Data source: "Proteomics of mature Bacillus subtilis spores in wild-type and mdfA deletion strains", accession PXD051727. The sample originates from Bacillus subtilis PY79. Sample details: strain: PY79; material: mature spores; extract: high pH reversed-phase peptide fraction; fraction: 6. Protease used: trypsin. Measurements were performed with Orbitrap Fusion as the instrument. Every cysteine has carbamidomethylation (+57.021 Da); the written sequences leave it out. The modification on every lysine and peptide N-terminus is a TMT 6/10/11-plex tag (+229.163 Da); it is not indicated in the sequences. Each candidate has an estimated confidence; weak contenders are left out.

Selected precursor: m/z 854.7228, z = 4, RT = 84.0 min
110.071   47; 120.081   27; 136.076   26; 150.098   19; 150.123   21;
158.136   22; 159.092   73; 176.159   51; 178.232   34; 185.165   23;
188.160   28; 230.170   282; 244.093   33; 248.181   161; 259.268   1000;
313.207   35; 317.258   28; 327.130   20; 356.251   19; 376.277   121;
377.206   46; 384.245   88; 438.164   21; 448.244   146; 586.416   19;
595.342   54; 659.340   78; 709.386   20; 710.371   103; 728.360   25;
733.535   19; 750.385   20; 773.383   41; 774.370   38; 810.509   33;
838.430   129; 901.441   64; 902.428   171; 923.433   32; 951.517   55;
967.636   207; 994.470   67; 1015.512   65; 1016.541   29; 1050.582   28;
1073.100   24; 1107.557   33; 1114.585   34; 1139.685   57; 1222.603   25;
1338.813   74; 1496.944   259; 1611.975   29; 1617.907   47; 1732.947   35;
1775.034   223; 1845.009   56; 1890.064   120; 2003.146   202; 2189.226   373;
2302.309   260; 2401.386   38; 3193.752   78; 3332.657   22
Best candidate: M(+15.99)APNN(+0.98)QLVIWLDYDKGDSFKK, 0.50; or M(+15.99)APNNQ(+0.98)LVIWLDYDKGDSFKK, 0.45
From protein: Protein translocase subunit SecDF (secDF, O32047); Position in protein: 167-187; Organism: Bacillus subtilis
Labelled peaks for the first candidate:
mz,ion
376.277,y1
733.535,y2
967.636,y4
1139.685,y6
1496.944,y7
1611.975,y8
1775.034,y9
1890.064,y10
2003.146,y11
2189.226,y12
2302.309,y13
2401.386,y14
377.206,b1
448.244,b2
659.340,b4
774.370,b5
902.428,b6
1015.512,b7
1114.585,b8
384.245,b2-CH4SO
595.342,b4-CH4SO
710.371,b5-CH4SO
838.430,b6-CH4SO
951.517,b7-CH4SO
1050.582,b8-CH4SO
244.093,internal N(+0.98)Q
327.130,internal PNN(+0.98)
120.081,F immonium
136.076,Y immonium
159.092,W immonium
230.170,intact tag